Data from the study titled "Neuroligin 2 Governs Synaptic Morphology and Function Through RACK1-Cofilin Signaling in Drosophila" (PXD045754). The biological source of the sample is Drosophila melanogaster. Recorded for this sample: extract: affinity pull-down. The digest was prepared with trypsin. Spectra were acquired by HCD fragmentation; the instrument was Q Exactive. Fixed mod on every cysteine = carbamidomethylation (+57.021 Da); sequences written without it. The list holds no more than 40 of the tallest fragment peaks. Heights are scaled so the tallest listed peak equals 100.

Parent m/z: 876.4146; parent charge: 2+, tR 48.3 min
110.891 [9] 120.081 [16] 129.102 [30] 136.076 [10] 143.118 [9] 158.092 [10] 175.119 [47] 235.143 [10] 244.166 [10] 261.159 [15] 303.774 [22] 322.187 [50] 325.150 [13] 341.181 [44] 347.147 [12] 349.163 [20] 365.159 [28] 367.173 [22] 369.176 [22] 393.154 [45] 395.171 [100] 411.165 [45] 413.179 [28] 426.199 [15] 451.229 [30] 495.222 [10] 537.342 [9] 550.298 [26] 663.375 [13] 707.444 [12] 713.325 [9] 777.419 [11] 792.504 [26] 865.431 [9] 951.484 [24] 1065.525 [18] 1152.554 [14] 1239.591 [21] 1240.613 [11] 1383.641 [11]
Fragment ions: 175.12 [y1], 322.19 [y2], 451.23 [y3], 550.30 [y4], 663.38 [y5], 777.42 [y6], 951.48 [y8], 1065.53 [y9], 1152.55 [y10], 1239.59 [y11], 1383.64 [y13], 369.18 [b4], 426.20 [b5], 158.09 [y1-17], 495.22 [b6-18], 341.18 [a4], 120.08 [F immonium]
Proposed sequence: (pyro)-QSGLGSSSNSSNLVEFR (99%)
Mods: cyclisation to pyroglutamate on the N-terminus
Chemical formula: C72H114N22O29
Precursor mass error: +1.4 ppm
Intensity explained: 43%
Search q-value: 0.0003
Source protein: Proteasomal ubiquitin receptor ADRM1 homolog (Rpn13, Q7K2G1)
Species: Drosophila melanogaster
Neutral mass: 1750.815 Da
Stretches of unproven order: Q1-L4